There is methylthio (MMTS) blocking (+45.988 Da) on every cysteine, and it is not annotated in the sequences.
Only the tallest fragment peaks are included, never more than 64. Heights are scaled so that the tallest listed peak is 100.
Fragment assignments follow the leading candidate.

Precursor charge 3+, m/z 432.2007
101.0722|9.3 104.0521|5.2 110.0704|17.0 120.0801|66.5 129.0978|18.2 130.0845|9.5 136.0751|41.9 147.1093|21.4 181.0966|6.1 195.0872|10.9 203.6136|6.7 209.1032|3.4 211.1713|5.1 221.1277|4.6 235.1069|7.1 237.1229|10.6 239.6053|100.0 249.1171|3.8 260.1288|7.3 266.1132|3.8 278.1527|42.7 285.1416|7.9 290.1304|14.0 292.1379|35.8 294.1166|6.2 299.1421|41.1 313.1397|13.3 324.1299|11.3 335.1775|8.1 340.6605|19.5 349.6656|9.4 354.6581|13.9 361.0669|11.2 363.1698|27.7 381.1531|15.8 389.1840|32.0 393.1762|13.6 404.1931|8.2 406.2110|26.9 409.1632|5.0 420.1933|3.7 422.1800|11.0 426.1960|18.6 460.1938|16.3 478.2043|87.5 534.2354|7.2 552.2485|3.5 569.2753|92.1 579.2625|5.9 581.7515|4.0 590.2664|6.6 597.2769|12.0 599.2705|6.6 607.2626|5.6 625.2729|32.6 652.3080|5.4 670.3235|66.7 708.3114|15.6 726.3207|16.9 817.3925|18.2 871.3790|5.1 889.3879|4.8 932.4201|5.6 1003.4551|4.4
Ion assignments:
278.15 → y2
406.21 → y3
569.28 → y4
285.14 → y4 2+
670.32 → y5
817.39 → y6
932.42 → y7
1003.46 → y8
599.27 → y10 2+
292.14 → b3
478.20 → b5
239.61 → b5 2+
625.27 → b6
313.14 → b6 2+
726.32 → b7
889.39 → b8
130.08 → y1-NH3
389.18 → y3-NH3
552.25 → y4-NH3
652.31 → y5-H2O
590.27 → y10-H2O 2+
460.19 → b5-H2O
607.26 → b6-H2O
708.31 → b7-H2O
354.66 → b7-H2O 2+
871.38 → b8-H2O
597.28 → a6
426.20 → parent-H2O 3+
195.09 → int(GH)
209.10 → int(HA)
324.13 → int(HAD)
381.15 → int(GHAD)
393.18 → int(TYQ)
101.07 → imm. Q
104.05 → imm. M
110.07 → imm. H
120.08 → imm. F
136.08 → imm. Y
Putative peptide: PGHADFTYQMK
Conf.: very high
Next best: n/a
Molecular formula: C58H83N15O17S

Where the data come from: Proteolytic enzyme: trypsin. MS/MS acquired on LTQ Orbitrap Elite.